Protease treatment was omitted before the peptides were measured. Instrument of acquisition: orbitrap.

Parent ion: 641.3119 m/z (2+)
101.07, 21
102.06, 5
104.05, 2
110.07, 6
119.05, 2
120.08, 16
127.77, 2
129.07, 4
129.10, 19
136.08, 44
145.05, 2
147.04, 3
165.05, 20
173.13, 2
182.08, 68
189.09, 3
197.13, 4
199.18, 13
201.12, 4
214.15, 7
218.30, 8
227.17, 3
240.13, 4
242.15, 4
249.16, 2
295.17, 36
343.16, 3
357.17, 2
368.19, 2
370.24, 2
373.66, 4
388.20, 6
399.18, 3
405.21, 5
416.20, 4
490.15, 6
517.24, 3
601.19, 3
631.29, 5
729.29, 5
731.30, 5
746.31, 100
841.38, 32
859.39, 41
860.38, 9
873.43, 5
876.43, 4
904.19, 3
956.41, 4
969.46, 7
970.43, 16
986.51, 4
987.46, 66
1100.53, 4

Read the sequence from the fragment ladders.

A neutral mass of 1280.609 Da follows from the precursor at m/z 641.3119 with charge 2+.

b ladder (N-terminus first), start = proton (1.007):
b? 388.20: +387.19 = an unassigned stretch
b? 517.24: +129.04 = E
b? 631.29: +114.05 = N
b? 746.31: +115.02 = D
b? 859.39: +113.08 = L/I
b? 987.46: +128.07 = Q
b? 1100.53: +113.07 = L/I
From the end of the b ladder to the whole peptide (MH+, less water): 163.08 = Y

Combined: {387.19}ENDLQLY. These steps give only the mass of each gap. Read L as L or I.

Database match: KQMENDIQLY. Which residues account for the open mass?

387.19: KQM, 387.194 by calculation
Calculated mass 1280.607 Da; observed 1280.609 Da.

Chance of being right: 0.99
Peaks accounted for:
ion	m/z
immonium Q	101.07
immonium E	102.06
immonium M	104.05
immonium Y	136.08
y1	182.08
int IQ-CO	214.15
b2-NH3	240.13
int IQ	242.15
y2	295.17
int NDI	343.16
int DIQ	357.17
b6(2+)	373.66
b3	388.20
y3-H2O	405.21
b4	517.24
b5	631.29
b6-NH3	729.29
b6	746.31
b7-H2O	841.38
b7	859.39
b8-H2O	969.46
b8-NH3	970.43
b8	987.46
b9	1100.53